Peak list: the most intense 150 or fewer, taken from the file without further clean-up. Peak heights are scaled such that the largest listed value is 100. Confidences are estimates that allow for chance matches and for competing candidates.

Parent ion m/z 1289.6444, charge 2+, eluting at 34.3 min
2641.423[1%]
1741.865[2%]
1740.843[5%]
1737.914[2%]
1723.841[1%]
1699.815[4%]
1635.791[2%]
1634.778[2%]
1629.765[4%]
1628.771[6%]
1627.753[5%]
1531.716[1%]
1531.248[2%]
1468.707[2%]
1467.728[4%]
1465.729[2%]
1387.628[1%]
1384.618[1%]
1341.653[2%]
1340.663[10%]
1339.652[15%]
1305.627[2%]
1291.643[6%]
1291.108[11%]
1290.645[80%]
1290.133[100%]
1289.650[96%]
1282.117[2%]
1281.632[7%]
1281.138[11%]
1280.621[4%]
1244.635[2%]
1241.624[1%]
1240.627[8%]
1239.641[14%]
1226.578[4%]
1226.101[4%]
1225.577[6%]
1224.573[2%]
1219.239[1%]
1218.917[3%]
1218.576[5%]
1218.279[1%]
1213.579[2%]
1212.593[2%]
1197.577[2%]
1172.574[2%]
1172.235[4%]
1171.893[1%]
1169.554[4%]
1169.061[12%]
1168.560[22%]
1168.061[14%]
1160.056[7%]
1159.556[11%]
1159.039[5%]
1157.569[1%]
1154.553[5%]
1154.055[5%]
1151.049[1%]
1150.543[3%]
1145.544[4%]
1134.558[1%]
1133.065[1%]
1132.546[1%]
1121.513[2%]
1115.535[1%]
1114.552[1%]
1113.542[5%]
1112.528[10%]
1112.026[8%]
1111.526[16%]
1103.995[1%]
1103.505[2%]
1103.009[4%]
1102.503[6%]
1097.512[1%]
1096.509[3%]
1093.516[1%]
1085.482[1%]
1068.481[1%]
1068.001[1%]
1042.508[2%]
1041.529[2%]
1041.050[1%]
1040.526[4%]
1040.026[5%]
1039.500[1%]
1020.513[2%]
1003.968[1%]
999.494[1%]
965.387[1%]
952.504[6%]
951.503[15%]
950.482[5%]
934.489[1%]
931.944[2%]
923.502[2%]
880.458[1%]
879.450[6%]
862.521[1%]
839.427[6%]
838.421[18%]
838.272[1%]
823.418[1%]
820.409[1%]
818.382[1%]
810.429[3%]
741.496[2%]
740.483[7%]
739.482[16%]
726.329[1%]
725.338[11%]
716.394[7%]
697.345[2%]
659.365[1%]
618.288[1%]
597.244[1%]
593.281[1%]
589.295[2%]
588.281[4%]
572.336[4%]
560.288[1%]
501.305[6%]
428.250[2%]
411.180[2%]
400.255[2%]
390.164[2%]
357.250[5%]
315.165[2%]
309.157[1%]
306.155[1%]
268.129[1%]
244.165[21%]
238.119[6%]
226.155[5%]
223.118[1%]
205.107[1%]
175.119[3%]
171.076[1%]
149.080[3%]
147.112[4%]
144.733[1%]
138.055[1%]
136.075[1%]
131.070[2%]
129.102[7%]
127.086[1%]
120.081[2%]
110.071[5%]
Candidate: KGEIC[Carbamidomethyl]HLLC[Carbamidomethyl]KPEYAYGSAGSLPK
Est. probability: 0.99
Competing matches: none found
Mods: carbamidomethylation on C5 and carbamidomethylation on C9 | Formula: C114H180N30O34S2 | Error: +0.9 ppm | Intensity explained: 43% | Organism: Homo sapiens | Neutral mass: 2577.274 Da | Order not fixed by the main ion series: G2-E3, P11-E12
Fragment annotation: 147.112 -> y1, 244.165 -> y2, 357.250 -> y3, 501.305 -> y5, 572.336 -> y6, 659.365 -> y7, 716.394 -> y8, 879.450 -> y9, 950.482 -> y10, 1339.652 -> y13, 1467.728 -> y14, 1627.753 -> y15, 1740.843 -> y16, 1132.546 -> y20++, 1225.577 -> y22++, 315.165 -> b3, 428.250 -> b4, 588.281 -> b5, 725.338 -> b6, 838.421 -> b7, 951.503 -> b8, 1111.526 -> b9, 1239.641 -> b10, 1465.729 -> b12, 1699.815 -> b14, 931.944 -> b15++, 1003.968 -> b17++, 1039.500 -> b18++, 1068.001 -> b19++, 1168.061 -> b21++, 129.102 -> y1-H2O, 226.155 -> y2-H2O, 1096.509 -> y11-NH3, 1224.573 -> y12-H2O, 1723.841 -> y16-NH3, 820.409 -> b7-H2O, 934.489 -> b8-NH3, 1093.516 -> b9-H2O, 1102.503 -> b20-H2O++, 1159.039 -> b21-H2O++, 1159.556 -> b21-NH3++, 400.255 -> a4, 697.345 -> a6, 810.429 -> a7, 1280.621 -> prec-H2O++, 1281.138 -> prec-NH3++, 390.164 -> internal PEY, 411.180 -> internal IC[Carbamidomethyl]H, 110.071 -> imm(H), 136.075 -> imm(Y), 839.427 -> b7 isotope, 880.458 -> y9 isotope, 952.504 -> b8 isotope, 1097.512 -> y11-NH3 isotope, 1103.009 -> b20-H2O++ isotope, 1103.505 -> b20-H2O++ 2nd isotope, 1112.528 -> b9 isotope, 1160.056 -> b21-NH3++ isotope, 1168.560 -> b21++ isotope, 1169.061 -> b21++ 2nd isotope, 1169.554 -> b21++ 3rd isotope, 1281.632 -> prec-NH3++ isotope, 1340.663 -> y13 isotope

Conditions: The sample was sourced from Homo sapiens. Recorded for this sample: run type: fraction series; strain: MHCC97H; material: cells; health: hepatocellular carcinoma; method: Q Exactive, data-dependent LC-MS/MS. The technique used to fragment the peptides was HCD.